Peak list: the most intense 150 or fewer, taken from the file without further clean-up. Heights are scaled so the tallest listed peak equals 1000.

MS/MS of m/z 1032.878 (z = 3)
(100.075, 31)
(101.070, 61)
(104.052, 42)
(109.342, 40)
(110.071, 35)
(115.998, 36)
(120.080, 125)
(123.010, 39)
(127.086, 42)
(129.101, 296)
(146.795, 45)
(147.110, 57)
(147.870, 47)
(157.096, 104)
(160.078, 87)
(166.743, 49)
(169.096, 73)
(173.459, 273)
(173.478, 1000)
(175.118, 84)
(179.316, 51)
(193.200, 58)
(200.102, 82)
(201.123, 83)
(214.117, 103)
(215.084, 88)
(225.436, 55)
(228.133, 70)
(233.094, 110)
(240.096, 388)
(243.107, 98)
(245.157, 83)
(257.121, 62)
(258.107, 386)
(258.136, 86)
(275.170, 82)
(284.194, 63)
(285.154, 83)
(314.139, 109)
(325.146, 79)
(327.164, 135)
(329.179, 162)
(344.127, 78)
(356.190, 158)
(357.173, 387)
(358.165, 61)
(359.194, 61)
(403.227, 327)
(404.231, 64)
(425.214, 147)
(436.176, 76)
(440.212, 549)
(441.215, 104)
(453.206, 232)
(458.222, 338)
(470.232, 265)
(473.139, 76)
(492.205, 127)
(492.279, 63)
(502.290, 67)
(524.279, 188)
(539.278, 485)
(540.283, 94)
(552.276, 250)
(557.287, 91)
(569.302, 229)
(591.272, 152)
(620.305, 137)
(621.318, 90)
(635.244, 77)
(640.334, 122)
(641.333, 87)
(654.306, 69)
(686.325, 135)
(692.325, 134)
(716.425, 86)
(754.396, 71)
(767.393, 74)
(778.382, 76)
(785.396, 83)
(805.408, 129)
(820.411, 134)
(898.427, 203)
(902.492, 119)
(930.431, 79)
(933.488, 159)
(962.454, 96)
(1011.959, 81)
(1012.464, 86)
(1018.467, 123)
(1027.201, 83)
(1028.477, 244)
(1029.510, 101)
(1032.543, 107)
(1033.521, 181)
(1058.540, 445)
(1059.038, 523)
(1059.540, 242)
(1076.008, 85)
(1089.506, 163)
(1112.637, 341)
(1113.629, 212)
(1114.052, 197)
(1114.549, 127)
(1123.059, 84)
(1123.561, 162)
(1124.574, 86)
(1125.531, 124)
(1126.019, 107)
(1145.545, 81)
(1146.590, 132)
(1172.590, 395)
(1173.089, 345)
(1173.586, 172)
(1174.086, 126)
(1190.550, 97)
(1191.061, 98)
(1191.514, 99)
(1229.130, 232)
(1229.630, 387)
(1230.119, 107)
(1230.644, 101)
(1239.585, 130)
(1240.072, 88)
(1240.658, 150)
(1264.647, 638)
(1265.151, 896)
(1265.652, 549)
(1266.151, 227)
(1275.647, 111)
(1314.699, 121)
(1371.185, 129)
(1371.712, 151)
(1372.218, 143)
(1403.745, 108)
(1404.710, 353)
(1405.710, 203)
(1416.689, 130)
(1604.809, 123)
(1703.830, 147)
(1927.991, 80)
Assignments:
  147.110 y1 +K
  275.170 y3 +GA
  403.227 y5 +GA
  502.290 y6 +V
  716.425 y8 +TL
  902.492 y9 +W
  1112.637 y11 +PI
  1403.745 y13 +YQ
  1058.540 y19 2+
  1123.059 y20 2+ +E
  1172.590 y21 2+ +V
  1229.130 y22 2+ +I
  1264.647 y23 2+ +A
  157.096 b2 +VG
  228.133 b3 +A
  356.190 b4 +Q
  470.232 b5 +N
  569.302 b6 +V
  640.334 b7 +A
  201.123 y2-NH3
  329.179 y4-NH3
  1114.052 y20-H2O 2+
  453.206 b5-NH3
  552.276 b6-NH3
  129.101 a2
  1027.201 p-NH3 3+
  200.102 internal-AGA
  257.121 internal-GAQ
  284.194 internal-VAI
  285.154 internal-NVA
  101.070 imm Q
  110.071 imm H
  404.231 y5 isotope
  641.333 b7 isotope
  1059.038 y19 2+ isotope
  1059.540 y19 2+ 2nd isotope
  1114.549 y20-H2O 2+ isotope
  1123.561 y20 2+ isotope
  1173.089 y21 2+ isotope
  1173.586 y21 2+ 2nd isotope
  1174.086 y21 2+ 3rd isotope
  1229.630 y22 2+ isotope
  1265.151 y23 2+ isotope
  1265.652 y23 2+ 2nd isotope
  1266.151 y23 2+ 3rd isotope
Suggested sequence: VGAQNVAIVEPSEVHYYQPIWTLVGAGAK (confidence 0.99)
Modifications: none
Matched intensity: 42%
Bonds covered: 17 of 28
Neutral mass: 3095.612 Da
Residues the ladder does not order: V1-G2, P11-Y16, Y17-Q18, P19-I20, T22-L23, G25-A26, G27-A28

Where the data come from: This sample is of Labeo rohita origin. Recorded for this sample: material: intestine tissue; treatment: vehicle (PBS injection); time: 48 hours post infection. Peptides were generated by digestion with trypsin. Tandem mass spectra were obtained on Orbitrap Fusion by means of HCD fragmentation.